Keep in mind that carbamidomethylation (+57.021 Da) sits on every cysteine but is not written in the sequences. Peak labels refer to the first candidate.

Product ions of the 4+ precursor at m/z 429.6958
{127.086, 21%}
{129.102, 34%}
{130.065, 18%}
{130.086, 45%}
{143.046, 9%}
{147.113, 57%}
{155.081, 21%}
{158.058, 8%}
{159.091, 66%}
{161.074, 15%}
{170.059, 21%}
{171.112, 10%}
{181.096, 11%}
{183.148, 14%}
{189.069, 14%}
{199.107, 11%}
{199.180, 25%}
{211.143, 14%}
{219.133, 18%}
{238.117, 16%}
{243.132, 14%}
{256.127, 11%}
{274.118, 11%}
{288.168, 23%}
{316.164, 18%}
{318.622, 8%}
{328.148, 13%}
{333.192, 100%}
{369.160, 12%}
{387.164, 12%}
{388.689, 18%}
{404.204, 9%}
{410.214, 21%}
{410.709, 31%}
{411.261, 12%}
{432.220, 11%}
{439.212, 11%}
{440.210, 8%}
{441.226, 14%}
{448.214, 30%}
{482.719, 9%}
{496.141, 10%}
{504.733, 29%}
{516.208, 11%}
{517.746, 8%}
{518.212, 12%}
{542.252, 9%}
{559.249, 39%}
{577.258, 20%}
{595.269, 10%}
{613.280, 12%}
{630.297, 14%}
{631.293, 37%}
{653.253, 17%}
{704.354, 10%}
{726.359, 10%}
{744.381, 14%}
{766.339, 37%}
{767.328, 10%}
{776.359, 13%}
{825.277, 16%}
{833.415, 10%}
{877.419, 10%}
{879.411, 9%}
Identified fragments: {"y1 +K": 147.113, "y2 +W": 333.192, "y3 +D": 448.214, "y4 +E": 577.258, "b2 +MG": 189.069, "b4 +PT": 387.164, "b6 +E[Cation:Al]L": 653.253, "b7 +L": 766.339, "b8 +I": 879.411, "y1-H2O": 129.102, "y1-NH3": 130.086, "y2-NH3": 316.164, "y4-H2O": 559.249, "b4-H2O": 369.160, "a2": 161.074, "int(GP-CO)": 127.086, "int(GP)": 155.081, "int(PT-CO)": 171.112, "int(PT-H2O)": 181.096, "int(PT)": 199.107, "int(GPT-H2O)": 238.117, "int(IE)": 243.132, "int(GPT)": 256.127, "immonium W": 159.091}
Top hit: MGPTELLIEMEDWK, carrying an aluminium ion in place of three protons (+23.958 Da) at an undetermined site (90%)
Protein match: Fibrinogen beta chain (FGB, P02675)

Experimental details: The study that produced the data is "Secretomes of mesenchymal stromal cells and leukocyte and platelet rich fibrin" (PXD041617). Species of origin: Homo sapiens. Recorded for this sample: material: L-PRF conditioned medium; extract: conditioned medium, 3 kDa ultrafiltration. Proteins were digested with trypsin. For these measurements the instrument was LTQ Orbitrap Elite and fragmentation was done by HCD.